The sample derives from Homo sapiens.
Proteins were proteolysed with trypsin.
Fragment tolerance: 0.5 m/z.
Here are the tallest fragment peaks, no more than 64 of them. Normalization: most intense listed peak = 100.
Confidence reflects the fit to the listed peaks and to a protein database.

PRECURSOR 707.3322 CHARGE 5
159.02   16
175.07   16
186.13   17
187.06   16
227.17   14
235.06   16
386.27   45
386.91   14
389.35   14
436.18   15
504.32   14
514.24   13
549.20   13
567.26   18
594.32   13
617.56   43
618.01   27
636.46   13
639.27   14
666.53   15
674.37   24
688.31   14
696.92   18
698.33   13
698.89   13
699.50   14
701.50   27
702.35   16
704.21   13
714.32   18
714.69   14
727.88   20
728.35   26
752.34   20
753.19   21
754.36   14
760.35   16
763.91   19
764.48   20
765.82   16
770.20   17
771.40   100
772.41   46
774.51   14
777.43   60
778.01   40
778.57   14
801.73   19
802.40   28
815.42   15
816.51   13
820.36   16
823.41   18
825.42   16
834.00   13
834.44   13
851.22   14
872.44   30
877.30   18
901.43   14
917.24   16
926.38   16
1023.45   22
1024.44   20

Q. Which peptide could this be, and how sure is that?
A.
1. NHEEEMKEFSNQVVGQVNVEM[Oxidation]DATPGIDLTR, probability 0.99

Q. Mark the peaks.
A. 175.07 y1+; 389.35 y3+; 504.32 y4+; 617.56 y5+; 674.37 y6+; 771.40 y7+; 872.44 y8+; 774.51 y14++; 639.27 b5+; 770.20 b6+; 514.24 b8++; 688.31 b11++; 235.06 b2-NH3+; 752.34 b12++ or b6-H2O+; 772.41 y7+ M+1

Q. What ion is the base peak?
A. The identity of the m/z 771.40 peak is y7+: the last 7 residues (PGIDLTR), charge 1+.

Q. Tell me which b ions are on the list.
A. b5, b6, b8 and b11.

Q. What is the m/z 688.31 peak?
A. The ion b11++ accounts for m/z 688.31: the first 11 residues (NHEEEMKEFSN), charge 2+.

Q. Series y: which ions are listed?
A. y1, y3, y4, y5, y6, y7, y8 and y14.